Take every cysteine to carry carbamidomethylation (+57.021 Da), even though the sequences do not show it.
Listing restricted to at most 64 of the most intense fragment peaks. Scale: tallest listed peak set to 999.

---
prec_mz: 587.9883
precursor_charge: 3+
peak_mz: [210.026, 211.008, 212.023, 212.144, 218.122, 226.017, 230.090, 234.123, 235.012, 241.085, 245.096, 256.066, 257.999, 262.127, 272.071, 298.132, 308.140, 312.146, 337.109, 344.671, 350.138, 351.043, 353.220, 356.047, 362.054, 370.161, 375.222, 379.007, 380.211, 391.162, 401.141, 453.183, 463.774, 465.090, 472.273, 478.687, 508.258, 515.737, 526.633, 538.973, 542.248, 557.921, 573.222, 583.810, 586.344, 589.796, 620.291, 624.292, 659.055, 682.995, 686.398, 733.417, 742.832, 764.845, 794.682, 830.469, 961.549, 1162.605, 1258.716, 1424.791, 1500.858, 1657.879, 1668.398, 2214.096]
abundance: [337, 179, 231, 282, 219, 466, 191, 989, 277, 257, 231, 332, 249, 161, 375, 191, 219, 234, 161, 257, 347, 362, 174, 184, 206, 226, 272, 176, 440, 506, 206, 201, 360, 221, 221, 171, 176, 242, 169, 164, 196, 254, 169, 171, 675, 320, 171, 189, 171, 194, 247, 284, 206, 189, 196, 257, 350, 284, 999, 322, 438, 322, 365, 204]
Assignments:
234.12  a2+
245.10  b2-NH3+
391.16  b3+
472.27  y8-H2O++
586.34  y10++
686.40  y12++
733.42  y6-NH3+
961.55  y8+
1258.72  y11+
1500.86  y13+
Call: NFEISPIPNNFLTKK (90%)
Mods: none; Chemical formula: C82H128N20O23; Theoretical neutral mass: 1760.9461 Da; Matched intensity: 27%; Bond coverage: 5 of 14; Stretches of unproven order: N1-F2, P6-I7, P8-K15

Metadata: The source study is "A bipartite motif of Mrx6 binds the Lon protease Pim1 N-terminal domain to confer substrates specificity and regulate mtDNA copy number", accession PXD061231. Derived from Saccharomyces cerevisiae. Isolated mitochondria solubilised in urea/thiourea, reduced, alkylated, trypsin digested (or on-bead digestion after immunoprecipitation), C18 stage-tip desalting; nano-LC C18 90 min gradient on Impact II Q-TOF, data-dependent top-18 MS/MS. Conditions of this sample: material: mitochondria. Proteolytic enzyme: trypsin. MS instrument: impact II. The peak lists were processed by MaxQuant, which moves fragments of known charge to their 1+ m/z.